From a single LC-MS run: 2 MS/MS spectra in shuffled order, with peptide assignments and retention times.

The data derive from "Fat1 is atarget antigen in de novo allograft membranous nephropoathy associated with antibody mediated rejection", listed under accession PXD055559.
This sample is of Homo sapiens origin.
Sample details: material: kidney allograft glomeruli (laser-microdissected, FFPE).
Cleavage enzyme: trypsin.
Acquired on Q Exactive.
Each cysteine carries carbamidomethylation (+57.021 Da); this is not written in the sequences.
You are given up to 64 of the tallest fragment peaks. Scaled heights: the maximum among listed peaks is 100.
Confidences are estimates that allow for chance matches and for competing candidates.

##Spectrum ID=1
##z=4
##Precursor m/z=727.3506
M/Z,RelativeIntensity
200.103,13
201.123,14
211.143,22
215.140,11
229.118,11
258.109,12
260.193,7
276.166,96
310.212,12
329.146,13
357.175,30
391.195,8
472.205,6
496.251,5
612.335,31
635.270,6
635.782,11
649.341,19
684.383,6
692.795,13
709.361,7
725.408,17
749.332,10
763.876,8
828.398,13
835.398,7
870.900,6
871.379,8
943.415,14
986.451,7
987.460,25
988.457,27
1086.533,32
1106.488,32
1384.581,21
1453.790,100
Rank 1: VEQIAAIAQELNELDYYDSHNVN[+0.9840]TR (prob. 0.99)
Annotation: 200.103 -> AQ internal, 201.123 -> a2+, 229.118 -> b2+, 258.109 -> EQ internal, 276.166 -> y2+, 329.146 -> AQE internal, 357.175 -> b3+, 391.195 -> y3+, 472.205 -> NELD internal, 612.335 -> b6+, 635.270 -> y10++, 692.795 -> y11++, 725.408 -> b7+, 749.332 -> y12++, 828.398 -> y7+, 943.415 -> y8+, 1106.488 -> y9+, 1384.581 -> y11+
tR = 79.5 min

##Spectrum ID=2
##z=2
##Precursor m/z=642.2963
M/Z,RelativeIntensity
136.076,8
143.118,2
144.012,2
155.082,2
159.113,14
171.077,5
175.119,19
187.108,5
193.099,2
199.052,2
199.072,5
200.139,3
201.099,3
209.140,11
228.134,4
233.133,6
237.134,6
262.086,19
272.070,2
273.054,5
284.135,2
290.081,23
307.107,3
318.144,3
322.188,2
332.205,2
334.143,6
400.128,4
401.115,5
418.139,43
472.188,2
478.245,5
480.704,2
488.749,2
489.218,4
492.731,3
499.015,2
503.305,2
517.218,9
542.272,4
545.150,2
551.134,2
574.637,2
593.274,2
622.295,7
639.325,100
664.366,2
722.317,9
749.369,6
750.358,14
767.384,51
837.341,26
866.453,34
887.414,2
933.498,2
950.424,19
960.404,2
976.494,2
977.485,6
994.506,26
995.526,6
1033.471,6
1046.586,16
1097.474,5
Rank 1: CEQVQPGYFR (prob. 0.99)
Annotation: 136.076 -> Imm-Y, 155.082 -> PG internal, 175.119 -> y1+, 200.139 -> QV-CO internal, 228.134 -> QV internal, 262.086 -> a2+, 272.070 -> b2-H2O+, 290.081 -> b2+, 318.144 -> PGY internal, 322.188 -> y2+, 400.128 -> b3-H2O+, 401.115 -> b3-NH3+, 418.139 -> b3+, 542.272 -> y4+, 622.295 -> y5-NH3+, 639.325 -> y5+, 750.358 -> y6-NH3+, 767.384 -> y6+, 866.453 -> y7+, 977.485 -> y8-NH3+, 994.506 -> y8+
tR = 36.6 min